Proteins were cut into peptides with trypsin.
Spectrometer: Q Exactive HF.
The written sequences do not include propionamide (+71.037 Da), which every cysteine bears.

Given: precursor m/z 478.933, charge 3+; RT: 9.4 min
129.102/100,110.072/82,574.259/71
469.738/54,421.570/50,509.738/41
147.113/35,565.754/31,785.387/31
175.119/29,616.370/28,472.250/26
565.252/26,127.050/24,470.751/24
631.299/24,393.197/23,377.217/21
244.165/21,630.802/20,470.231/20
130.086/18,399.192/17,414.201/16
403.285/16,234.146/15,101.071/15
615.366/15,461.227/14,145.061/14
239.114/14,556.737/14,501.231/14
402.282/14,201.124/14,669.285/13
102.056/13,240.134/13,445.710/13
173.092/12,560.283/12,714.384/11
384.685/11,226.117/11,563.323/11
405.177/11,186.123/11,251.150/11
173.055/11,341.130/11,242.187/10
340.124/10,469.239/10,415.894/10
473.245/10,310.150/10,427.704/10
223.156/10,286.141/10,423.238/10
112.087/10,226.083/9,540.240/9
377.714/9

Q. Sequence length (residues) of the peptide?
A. A total of 13 residues.

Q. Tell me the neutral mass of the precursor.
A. 1433.777 Da, where the mass equals 3 times (m/z − 1.00728).

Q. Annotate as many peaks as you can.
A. 147.113 -> y1 +K; 560.283 -> y5; 785.387 -> y7 +PQ; 393.197 -> y7^2; 563.323 -> y10^2 +IKV; 421.570 -> y11^3 +H; 173.092 -> b2 +AT; 310.150 -> b3 +H; 423.238 -> b4 +I; 129.102 -> y1-H2O; 130.086 -> y1-NH3; 186.123 -> y2-H2O; 384.685 -> y7-NH3^2; 101.071 -> Imm-Q; 110.072 -> Imm-H

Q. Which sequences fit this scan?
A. ATHIKVPQNQNGK (confident, 99%)